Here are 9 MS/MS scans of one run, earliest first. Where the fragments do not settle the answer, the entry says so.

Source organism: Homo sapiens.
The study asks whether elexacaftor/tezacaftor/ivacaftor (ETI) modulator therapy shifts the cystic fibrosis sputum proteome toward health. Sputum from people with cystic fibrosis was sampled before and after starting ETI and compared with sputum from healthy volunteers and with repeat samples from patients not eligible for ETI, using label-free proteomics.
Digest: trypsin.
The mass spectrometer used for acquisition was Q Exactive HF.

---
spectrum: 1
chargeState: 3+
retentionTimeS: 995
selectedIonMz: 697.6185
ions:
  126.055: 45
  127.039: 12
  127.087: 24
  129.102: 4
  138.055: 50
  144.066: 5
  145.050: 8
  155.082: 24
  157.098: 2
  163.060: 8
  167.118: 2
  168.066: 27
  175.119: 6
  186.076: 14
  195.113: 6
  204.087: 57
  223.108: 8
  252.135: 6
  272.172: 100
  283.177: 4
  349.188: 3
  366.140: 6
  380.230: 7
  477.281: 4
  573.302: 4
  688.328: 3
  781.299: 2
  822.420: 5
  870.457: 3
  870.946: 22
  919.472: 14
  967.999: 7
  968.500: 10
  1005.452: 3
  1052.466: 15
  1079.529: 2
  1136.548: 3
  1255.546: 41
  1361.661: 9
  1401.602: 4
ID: SYN[Glycan:HexNAc2Hex3Fuc1]DSVDPR
Probability: 90%
Other candidates: none
Fragment matches:
175.12,y1
272.17,y2
573.30,y5
688.33,y6
781.30,b7
223.11,a2
138.06,HexNAc fragment oxonium
144.07,HexNAc fragment oxonium
168.07,HexNAc-2H2O oxonium
186.08,HexNAc-H2O oxonium
204.09,HexNAc oxonium
366.14,HexHexNAc oxonium
1052.47,Y0
1255.55,Y1
1401.60,Y1+Fuc

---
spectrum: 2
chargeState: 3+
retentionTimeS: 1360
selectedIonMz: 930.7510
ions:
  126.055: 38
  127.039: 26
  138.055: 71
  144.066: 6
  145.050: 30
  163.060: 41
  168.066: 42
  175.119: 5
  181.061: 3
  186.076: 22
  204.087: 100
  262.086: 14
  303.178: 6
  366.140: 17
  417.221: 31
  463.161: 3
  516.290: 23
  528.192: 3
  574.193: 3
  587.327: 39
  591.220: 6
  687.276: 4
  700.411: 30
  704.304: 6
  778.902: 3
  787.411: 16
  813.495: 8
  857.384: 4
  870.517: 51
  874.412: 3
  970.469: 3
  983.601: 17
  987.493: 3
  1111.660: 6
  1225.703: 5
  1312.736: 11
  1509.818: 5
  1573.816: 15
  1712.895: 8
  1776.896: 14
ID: N[Glycan:HexNAc2Hex5]M[Oxidation]SNQLGLLAVNQR
Probability: 90%
Other candidates: none
Fragment matches:
175.12,y1
303.18,y2
417.22,y3
516.29,y4
587.33,y5
700.41,y6
813.50,y7
870.52,y8
983.60,y9
1111.66,y10
1225.70,y11
1312.74,y12
262.09,b2
463.16,b4
591.22,b5
704.30,b6
874.41,b8
987.49,b9
574.19,b5-NH3
687.28,b6-NH3
857.38,b8-NH3
970.47,b9-NH3
138.06,HexNAc fragment oxonium
144.07,HexNAc fragment oxonium
168.07,HexNAc-2H2O oxonium
186.08,HexNAc-H2O oxonium
204.09,HexNAc oxonium
366.14,HexHexNAc oxonium
528.19,Hex2HexNAc oxonium
787.41,Y0^2
1573.82,Y0
1776.90,Y1

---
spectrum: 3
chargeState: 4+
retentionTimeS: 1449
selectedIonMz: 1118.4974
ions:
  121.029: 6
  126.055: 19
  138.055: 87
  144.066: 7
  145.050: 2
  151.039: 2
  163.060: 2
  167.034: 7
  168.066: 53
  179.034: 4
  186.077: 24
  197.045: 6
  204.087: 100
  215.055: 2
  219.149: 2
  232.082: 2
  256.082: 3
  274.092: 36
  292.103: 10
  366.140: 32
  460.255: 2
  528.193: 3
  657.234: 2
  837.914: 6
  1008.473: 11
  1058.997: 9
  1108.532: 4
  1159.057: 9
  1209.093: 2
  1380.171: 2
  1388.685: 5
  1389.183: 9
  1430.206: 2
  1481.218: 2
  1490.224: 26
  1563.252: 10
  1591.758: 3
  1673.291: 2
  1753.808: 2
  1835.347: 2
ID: FVNVTVTPEDQC[Carbamidomethyl]RPNNVC[Carbamidomethyl]TGVLTR plus an N-glycan of composition HexNAc3Hex4Fuc1NeuAc1 (+1694.603 Da), site not determined
Probability: 90%
Other candidates: none
Fragment matches:
837.91,y14^2
1008.47,y17^2
1059.00,y18^2
1108.53,y19^2
1159.06,y20^2
460.26,b4
219.15,a2
138.06,HexNAc fragment oxonium
144.07,HexNAc fragment oxonium
168.07,HexNAc-2H2O oxonium
186.08,HexNAc-H2O oxonium
204.09,HexNAc oxonium
274.09,NeuAc-H2O oxonium
292.10,NeuAc oxonium
366.14,HexHexNAc oxonium
528.19,Hex2HexNAc oxonium
657.23,HexHexNAcNeuAc oxonium
1388.69,Y0^2
1490.22,Y1^2
1563.25,Y1+Fuc^2
1591.76,Y2^2
1753.81,Y4^2
1389.18,Y0^2+i

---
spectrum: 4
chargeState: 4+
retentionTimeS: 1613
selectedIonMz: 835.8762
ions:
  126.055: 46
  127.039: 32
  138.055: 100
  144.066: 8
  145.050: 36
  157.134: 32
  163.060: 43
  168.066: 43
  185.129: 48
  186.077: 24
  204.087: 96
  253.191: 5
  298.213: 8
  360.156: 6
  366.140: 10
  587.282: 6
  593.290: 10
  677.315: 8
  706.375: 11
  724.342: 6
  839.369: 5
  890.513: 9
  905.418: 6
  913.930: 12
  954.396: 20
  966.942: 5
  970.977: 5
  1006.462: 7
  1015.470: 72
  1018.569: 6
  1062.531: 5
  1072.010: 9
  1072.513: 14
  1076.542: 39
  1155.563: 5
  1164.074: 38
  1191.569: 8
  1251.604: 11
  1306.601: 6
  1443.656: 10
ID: no confident match

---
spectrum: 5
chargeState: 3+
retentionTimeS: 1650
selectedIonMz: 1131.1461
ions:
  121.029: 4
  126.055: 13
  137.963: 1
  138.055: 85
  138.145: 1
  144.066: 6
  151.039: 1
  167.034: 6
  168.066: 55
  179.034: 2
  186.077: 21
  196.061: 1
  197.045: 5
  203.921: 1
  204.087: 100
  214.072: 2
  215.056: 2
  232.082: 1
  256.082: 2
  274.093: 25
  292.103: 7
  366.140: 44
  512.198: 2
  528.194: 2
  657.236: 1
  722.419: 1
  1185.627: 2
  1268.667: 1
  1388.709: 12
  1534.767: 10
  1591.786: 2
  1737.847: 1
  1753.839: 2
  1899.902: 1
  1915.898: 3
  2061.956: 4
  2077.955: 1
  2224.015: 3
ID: no confident match

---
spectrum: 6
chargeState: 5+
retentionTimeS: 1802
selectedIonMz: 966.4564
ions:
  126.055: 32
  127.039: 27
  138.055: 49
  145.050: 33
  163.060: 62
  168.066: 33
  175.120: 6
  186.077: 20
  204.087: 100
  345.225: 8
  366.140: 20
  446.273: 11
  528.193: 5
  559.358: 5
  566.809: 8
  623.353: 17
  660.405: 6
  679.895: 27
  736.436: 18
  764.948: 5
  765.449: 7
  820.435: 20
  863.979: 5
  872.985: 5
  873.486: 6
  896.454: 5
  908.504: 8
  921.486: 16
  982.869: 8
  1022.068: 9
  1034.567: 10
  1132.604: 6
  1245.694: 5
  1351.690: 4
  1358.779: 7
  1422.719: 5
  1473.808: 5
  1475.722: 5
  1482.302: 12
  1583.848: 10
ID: LSLHRPALEDLLLGSEAN[Glycan:HexNAc2Hex9]LTC[Carbamidomethyl]TLTGLR
Probability: 90%
Other candidates: none
Fragment matches:
175.12,y1
345.23,y3
446.27,y4
559.36,y5
660.41,y6
820.44,y7
921.49,y8
1034.57,y9
1132.60,b10
566.81,b10^2
1245.69,b11
623.35,b11^2
1358.78,b12
679.90,b12^2
736.44,b13^2
764.95,b14^2
872.99,b16^2
908.50,b17^2
1022.07,b19^2
1475.72,y14-NH3
863.98,b16-H2O^2
138.06,HexNAc fragment oxonium
168.07,HexNAc-2H2O oxonium
186.08,HexNAc-H2O oxonium
204.09,HexNAc oxonium
366.14,HexHexNAc oxonium
528.19,Hex2HexNAc oxonium
1482.30,Y0^2
1583.85,Y1^2
765.45,b14^2+i
873.49,b16^2+i

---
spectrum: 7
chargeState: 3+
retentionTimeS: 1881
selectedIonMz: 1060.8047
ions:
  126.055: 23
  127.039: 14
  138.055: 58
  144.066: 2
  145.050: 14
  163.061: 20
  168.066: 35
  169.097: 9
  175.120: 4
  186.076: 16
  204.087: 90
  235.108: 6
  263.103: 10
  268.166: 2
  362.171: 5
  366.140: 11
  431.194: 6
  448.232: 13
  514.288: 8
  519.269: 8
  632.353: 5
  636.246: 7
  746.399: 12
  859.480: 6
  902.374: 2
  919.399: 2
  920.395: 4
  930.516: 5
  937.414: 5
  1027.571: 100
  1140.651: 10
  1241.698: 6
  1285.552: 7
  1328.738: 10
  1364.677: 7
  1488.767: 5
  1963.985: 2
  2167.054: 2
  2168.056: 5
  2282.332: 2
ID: DFVN[Glycan:HexNAc2Hex5]C[Carbamidomethyl]STLPALNLASWR
Probability: 90%
Other candidates: none
Fragment matches:
175.12,y1
448.23,y3
519.27,y4
632.35,y5
746.40,y6
859.48,y7
930.52,y8
1027.57,y9
514.29,y9^2
1140.65,y10
1241.70,y11
1328.74,y12
1488.77,y13
263.10,b2
362.17,b3
636.25,b5
937.41,b8
919.40,b8-H2O
235.11,a2
138.06,HexNAc fragment oxonium
144.07,HexNAc fragment oxonium
168.07,HexNAc-2H2O oxonium
186.08,HexNAc-H2O oxonium
204.09,HexNAc oxonium
366.14,HexHexNAc oxonium
1963.99,Y0
2167.05,Y1
169.10,int PA
2168.06,Y1+i

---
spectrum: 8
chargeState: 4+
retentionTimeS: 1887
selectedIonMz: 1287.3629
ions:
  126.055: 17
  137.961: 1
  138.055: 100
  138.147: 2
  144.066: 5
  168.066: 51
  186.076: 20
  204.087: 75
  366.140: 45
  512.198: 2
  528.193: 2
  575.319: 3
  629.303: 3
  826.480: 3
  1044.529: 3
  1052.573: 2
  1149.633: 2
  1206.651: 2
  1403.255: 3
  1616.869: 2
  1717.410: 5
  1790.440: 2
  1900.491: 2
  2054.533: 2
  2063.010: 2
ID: unassigned

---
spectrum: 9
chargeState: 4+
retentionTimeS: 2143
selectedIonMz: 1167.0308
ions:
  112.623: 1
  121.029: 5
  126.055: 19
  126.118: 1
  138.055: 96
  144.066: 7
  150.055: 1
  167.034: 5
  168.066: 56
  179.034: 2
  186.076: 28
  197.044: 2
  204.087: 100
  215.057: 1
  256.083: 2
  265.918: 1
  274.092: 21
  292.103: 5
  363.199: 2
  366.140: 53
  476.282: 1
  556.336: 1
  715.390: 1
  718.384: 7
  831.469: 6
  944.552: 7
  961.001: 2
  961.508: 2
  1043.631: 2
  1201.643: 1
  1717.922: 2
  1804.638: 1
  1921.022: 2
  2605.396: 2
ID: no reliable match